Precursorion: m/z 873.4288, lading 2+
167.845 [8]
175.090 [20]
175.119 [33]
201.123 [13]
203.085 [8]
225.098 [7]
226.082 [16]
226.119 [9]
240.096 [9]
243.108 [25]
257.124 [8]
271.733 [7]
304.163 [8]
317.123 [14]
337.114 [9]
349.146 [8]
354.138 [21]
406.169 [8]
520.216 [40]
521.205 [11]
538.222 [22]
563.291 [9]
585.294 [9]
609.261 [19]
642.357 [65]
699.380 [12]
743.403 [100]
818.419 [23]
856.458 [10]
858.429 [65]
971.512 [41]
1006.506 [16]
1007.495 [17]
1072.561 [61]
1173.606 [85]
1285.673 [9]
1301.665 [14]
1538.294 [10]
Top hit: AMNQQTTLDTPQLER
Certainty: 0.99
Modified residues: none
Monoisotopic mass: 1744.8414 Da
Share of listed intensity explained: 64%
Backbone bonds with an ion: 11 of 14
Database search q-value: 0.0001
Taxon: Homo sapiens
Neutral mass: 1744.843 Da
Identified fragments:
| m/z | ion |
|---|---|
| 175.119 | y1 |
| 304.163 | y2 |
| 642.357 | y5 |
| 743.403 | y6 |
| 858.429 | y7 |
| 971.512 | y8 |
| 1072.561 | y9 |
| 1173.606 | y10 |
| 1301.665 | y11 |
| 203.085 | b2 |
| 317.123 | b3 |
| 175.090 | a2 |
| 226.119 | internal PQ |
| 243.108 | internal NQ |
| 257.124 | internal QQ |

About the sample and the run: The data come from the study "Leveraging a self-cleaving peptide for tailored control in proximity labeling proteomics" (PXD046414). organism=Homo sapiens. Sample conditions: material: cells; extract: streptavidin pull-down of biotinylated proteins. Digestion of the proteins employed trypsin. What were the spectra measured on? Q Exactive HF. These are deconvoluted peaks, so an ion of higher charge, the precursor included, can appear at its 1+ m/z.